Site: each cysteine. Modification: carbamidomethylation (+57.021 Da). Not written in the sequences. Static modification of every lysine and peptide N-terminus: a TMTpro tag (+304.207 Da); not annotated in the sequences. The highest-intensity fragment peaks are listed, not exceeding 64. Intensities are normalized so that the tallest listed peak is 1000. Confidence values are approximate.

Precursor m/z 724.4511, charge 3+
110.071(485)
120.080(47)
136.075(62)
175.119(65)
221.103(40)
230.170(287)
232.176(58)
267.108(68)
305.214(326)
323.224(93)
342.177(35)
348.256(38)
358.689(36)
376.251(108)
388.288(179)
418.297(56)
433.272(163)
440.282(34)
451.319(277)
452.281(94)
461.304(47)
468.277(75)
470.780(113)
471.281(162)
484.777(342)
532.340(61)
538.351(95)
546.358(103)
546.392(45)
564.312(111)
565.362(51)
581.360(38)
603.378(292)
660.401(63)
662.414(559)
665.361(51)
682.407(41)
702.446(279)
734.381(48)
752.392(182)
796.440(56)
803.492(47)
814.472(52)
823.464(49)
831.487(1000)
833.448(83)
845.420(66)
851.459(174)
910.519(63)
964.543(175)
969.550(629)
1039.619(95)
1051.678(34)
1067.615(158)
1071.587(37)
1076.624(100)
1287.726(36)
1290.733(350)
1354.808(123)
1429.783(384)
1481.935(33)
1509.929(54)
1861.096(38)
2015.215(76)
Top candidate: AGMTSVILKPNK
Match probability: 99%
Alternatives: none close
Mods: only the fixed ones
Calculated mass: 2170.3329 Da
Error: -0.7 ppm
Intensity explained: 27%
Bonds covered: 10 of 11
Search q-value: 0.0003
Protein match: Long-chain fatty acid transport protein 6 (Slc27a6, E9Q9W4)
Protein positions: 523-534
Protein's organism: Mus musculus
Measured neutral mass: 2170.331 Da
Order not shown by the fragments: L8-K9
Ions assigned:
ion	m/z
y3	662.414
tag ion	305.214
y1	451.319
b5	752.392
b7	964.543
b6	851.459
b2	433.272
b3	564.312
b1	376.251
b6-H2O	833.448
b9	1509.929
b4	665.361
y2	565.362
a6	823.464
b5-H2O	734.381
a1	348.256
a9	1481.935

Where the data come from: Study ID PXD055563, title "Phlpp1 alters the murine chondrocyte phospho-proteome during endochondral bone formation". Organism: Mus musculus. The digesting enzyme was trypsin. Instrument for these spectra: Orbitrap Fusion Lumos.